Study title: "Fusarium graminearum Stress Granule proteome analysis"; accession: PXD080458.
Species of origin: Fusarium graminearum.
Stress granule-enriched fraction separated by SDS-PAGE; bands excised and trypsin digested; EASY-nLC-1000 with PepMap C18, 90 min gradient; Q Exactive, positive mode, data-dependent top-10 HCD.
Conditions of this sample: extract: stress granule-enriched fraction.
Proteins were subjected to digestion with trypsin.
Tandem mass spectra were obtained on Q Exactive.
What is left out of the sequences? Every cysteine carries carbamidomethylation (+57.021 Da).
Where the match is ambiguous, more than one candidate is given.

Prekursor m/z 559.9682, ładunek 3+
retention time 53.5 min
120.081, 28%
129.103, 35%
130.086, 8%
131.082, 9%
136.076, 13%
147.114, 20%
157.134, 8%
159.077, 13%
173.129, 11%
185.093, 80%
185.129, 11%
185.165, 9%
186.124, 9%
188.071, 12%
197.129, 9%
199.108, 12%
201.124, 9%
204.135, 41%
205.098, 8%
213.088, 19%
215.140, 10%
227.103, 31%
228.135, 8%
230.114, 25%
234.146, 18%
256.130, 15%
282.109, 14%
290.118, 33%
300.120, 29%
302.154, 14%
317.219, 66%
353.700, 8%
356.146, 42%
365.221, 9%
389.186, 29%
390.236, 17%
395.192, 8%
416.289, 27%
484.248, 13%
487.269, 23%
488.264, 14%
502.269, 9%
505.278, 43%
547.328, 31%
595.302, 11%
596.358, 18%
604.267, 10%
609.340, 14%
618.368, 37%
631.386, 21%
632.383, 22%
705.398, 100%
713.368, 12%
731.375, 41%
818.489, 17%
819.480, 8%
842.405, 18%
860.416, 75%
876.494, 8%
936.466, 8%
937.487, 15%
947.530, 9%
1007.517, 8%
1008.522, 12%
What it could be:
  KQFTPEEISAMVLGK, almost certain, 99%
Calculated monoisotopic mass: 1676.8807 Da; Matched intensity: 62%; Bonds covered: 10 of 14; From protein: Endoplasmic reticulum chaperone BIP (FUG_LOCUS188013, A0A2H3FCH4); Location: 148-162; Precursor neutral mass: 1676.883 Da
Marked peaks:
imm. F: 120.081
y(1)-18: 129.103
y(1)-17: 130.086
SA-28 internal: 131.082
y(1): 147.114
SA internal: 159.077
IS-28 internal: 173.129
y(2)-18: 186.124
TP internal: 199.108
IS internal: 201.124
y(2): 204.135
PE internal: 227.103
SAM internal: 290.118
AMV internal: 302.154
y(3): 317.219
PEE internal: 356.146
SAMV internal: 389.186
y(4): 416.289
b(4)-18: 487.269
b(4): 505.278
y(5): 547.328
y(6): 618.368
y(7): 705.398
b(6)-18: 713.368
b(6): 731.375
y(8): 818.489
b(7)-18: 842.405
b(7): 860.416
y(9): 947.530